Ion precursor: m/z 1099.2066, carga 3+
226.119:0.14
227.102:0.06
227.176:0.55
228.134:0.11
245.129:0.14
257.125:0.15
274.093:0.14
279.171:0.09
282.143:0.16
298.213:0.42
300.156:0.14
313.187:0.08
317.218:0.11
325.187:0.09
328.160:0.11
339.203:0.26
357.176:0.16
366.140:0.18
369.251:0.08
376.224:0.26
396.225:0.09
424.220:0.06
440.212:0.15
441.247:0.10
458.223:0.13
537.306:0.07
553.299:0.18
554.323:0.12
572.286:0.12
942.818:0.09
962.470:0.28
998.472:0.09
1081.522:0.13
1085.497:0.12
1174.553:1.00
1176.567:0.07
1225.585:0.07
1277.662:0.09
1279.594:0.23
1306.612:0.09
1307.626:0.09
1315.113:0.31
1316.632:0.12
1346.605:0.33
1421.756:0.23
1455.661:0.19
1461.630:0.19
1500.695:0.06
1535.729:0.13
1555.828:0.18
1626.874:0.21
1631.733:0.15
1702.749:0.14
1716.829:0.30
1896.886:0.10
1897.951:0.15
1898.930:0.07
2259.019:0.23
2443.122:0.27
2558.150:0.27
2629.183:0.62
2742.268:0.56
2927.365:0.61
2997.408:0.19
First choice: LLAAGQLADALSQFH(cam)AAVDGDPDNYIAYYR 80%
Precursor neutral mass: 3294.598 Da
Explained peaks:
* 227.18 = b2
* 257.13 = AGQ internal
* 298.21 = b3
* 300.16 = LAD internal
* 313.19 = QLA internal
* 328.16 = AAGQ internal
* 357.18 = AAVD internal
* 369.25 = b4
* 537.31 = b6-17
* 554.32 = b6
* 572.29 = y4
* 962.47 = y7
* 1174.55 = y9
* 1279.59 = y22^2+
* 1306.61 = y23-17^2+
* 1315.11 = y23^2+
* 1346.61 = y11
* 1455.66 = y26-17^2+
* 1461.63 = y12
* 1631.73 = y14
* 1702.75 = y15
* 1896.89 = y16
* 2259.02 = y19
* 2443.12 = y21
* 2558.15 = y22
* 2629.18 = y23
* 2742.27 = y24
* 2927.37 = y26

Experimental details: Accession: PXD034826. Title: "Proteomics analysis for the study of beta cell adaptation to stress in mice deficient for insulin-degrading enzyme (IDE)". Taxonomy: Mus musculus. The digest was prepared with trypsin. For these measurements the instrument was timsTOF. Fragments with a clear isotope pattern were recalculated as singly charged ions.